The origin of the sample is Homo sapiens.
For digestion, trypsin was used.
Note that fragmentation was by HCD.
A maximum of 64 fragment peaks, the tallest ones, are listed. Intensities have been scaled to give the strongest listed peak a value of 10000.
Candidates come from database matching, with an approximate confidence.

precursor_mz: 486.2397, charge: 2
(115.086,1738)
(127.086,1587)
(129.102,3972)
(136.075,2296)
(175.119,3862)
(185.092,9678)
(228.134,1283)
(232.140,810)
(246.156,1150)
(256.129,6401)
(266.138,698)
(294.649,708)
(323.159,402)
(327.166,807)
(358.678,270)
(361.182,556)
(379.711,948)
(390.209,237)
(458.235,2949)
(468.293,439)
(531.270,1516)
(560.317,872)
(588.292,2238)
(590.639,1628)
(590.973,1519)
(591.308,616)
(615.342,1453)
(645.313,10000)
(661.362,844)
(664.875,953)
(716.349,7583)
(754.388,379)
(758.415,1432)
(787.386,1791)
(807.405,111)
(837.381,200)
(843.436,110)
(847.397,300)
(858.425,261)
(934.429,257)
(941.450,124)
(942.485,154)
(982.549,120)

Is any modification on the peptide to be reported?
Yes, modified as follows: acetylation on the N-terminus and carbamidomethylation on C8.

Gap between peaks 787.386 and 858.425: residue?
gap=71.039; residue=alanine (A); residue mass=71.037

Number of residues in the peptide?
Residues: 10.

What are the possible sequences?
(ac)-AAAAGGPC(cam)VR
Estimated probability: 0.99

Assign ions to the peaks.
y6 645.313
b2 185.092
y7 716.349
b3 256.129
y1 175.119
y5 588.292
y8 787.386
y4 531.270
a3 228.134
b4 327.166
y5(2+) 294.649
y6(2+) 323.159
y7(2+) 358.678
y9 858.425

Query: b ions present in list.
b2, b3 and b4.

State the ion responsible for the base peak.
The peak at m/z 645.313 comes from y6, that is, the last 6 residues (GGPCVR), charge 1+.

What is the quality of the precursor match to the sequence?
The computed m/z is 486.2400; the error is therefore -0.6 ppm.